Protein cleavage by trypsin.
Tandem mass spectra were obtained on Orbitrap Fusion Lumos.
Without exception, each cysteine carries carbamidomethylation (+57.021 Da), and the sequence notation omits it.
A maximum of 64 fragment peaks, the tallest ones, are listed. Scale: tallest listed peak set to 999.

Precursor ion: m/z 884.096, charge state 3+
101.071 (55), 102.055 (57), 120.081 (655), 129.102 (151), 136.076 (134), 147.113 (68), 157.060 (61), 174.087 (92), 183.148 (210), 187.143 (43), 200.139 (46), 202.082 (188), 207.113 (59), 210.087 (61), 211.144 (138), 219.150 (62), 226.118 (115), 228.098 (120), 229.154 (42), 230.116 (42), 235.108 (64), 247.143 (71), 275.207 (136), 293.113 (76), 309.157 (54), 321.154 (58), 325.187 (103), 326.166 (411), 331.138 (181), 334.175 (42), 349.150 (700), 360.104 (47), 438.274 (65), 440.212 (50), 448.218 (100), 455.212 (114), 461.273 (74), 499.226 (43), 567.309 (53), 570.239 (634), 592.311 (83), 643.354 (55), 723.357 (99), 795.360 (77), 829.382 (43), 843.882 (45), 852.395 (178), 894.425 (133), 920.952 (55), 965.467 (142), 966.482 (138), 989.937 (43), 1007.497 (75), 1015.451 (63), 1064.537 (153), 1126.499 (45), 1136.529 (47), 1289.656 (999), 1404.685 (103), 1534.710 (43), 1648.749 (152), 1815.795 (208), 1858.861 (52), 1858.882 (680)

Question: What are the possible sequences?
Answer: NSFVASSVPLDEDPQVIEMMADKK - 99%

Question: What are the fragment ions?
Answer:
ion	m/z
immonium Q	101.071
immonium E	102.055
immonium F	120.081
y1-H2O	129.102
y1	147.113
a2	174.087
PL-CO internal	183.148
b2	202.082
SF-CO internal	207.113
PL internal	211.144
FV-CO internal	219.150
PQ internal	226.118
SF internal	235.108
FV internal	247.143
y2	275.207
a3	321.154
PQV internal	325.187
b3-H2O	331.138
SFV internal	334.175
b3	349.150
DED internal	360.104
PQVI internal	438.274
DPQV internal	440.212
b4	448.218
PLDE internal	455.212
y4	461.273
PQVIE internal	567.309
PLDED internal	570.239
y5	592.311
y6	723.357
y7	852.395
y16-H2O 2+	920.952
y8	965.467
y9	1064.537
y11	1289.656
y12	1404.685
y14	1648.749
y16	1858.882

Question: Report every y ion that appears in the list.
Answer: y1, y2, y4, y5, y6, y7, y8, y9, y11, y12, y14 and y16.